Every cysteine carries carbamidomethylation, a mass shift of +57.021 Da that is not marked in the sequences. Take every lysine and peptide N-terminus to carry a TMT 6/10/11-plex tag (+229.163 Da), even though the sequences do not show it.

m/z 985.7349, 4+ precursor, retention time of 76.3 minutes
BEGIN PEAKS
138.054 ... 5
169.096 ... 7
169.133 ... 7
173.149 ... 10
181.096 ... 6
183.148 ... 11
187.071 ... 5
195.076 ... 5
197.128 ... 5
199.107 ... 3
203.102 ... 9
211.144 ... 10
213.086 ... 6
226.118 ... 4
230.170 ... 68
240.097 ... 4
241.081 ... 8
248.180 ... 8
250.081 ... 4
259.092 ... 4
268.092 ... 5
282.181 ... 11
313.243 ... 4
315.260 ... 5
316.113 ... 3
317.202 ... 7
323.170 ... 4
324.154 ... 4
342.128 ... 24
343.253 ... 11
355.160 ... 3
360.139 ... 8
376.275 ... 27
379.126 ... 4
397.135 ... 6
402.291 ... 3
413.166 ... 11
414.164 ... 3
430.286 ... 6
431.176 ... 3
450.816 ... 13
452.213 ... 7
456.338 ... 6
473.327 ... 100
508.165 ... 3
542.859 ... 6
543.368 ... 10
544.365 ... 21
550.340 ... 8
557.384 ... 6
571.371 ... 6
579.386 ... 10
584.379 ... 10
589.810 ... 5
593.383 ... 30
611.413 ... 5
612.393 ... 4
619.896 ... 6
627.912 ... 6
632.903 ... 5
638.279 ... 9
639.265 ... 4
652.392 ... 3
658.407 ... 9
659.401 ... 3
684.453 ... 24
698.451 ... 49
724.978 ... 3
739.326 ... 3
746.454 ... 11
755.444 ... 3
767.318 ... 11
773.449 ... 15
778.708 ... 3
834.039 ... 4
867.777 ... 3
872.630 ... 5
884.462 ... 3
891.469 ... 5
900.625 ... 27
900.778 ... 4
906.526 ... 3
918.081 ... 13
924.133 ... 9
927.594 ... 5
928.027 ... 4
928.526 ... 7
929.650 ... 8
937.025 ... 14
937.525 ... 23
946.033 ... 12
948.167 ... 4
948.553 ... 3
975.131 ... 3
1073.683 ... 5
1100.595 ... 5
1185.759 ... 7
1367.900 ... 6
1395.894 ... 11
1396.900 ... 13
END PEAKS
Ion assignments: intact tag = 230.17; internal EGE = 316.11; b1 = 317.20; internal PPQ = 323.17; internal PQE = 355.16; y1 = 376.28; a2 = 402.29; b2 = 430.29; b4(2+) = 450.82; internal PPQE = 452.21; y2 = 473.33; b6(2+) = 542.86; b3 = 543.37; y3 = 544.37; b7-H2O(2+) = 584.38; b7(2+) = 593.38; b8-H2O(2+) = 632.90; internal PPQEGE = 638.28; y4 = 658.41; b9(2+) = 698.45; a4 = 872.63; y6-NH3 = 884.46; b4 = 900.63; b7 = 1185.76; a9 = 1367.90; b9 = 1395.89; b9 iso1 = 1396.90
Assignment: SILKPSTPIPPQEGEEVGES[+79.9663]S[+79.9663]EEQDNAPK - 0.90
Modified residues: phosphorylation on S20 and phosphorylation on S21 | Molecular formula: C155[13C]12H272N37[15N]3O64P2 | Precursor error: +1.4 ppm | Intensity explained: 48% | Backbone bonds with an ion: 11 of 28 | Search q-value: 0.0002 | Organism: Homo sapiens | Neutral mass: 3938.910 Da | Stretches of unproven order: P5-S6, P8-I9, P10-D25

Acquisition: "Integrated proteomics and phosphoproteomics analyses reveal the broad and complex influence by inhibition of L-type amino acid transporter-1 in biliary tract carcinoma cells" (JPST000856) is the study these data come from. The analysed material came from Homo sapiens. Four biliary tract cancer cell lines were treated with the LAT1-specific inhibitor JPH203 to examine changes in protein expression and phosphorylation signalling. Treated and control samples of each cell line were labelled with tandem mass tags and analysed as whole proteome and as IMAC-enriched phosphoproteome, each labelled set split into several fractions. Sample conditions: strain: HuCCT1; material: biliary tract cancer cells; extract: IMAC phosphopeptide enrichment. The digest was prepared with trypsin. Acquisition instrument: Q Exactive.